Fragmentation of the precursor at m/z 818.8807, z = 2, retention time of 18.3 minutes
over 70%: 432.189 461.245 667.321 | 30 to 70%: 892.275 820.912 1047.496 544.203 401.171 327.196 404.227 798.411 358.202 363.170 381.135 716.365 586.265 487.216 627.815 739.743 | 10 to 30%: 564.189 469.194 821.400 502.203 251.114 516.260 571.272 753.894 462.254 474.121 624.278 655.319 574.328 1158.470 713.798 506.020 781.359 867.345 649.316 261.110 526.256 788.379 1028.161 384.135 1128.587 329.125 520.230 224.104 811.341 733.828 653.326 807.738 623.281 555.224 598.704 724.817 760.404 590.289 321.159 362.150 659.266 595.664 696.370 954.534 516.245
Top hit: ATMQSAEDQTLGQTR
Conf.: 50%
Observed mass: 1635.747 Da
Fragment matches: 404.23 y3, 432.19 b4, 461.25 y4, 502.20 b5-NH3, 574.33 y5, 667.32 y12++, 1047.50 y9

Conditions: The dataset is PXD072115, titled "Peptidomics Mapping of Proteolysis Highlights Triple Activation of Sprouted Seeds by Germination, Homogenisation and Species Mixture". The instrument was timsTOF Pro.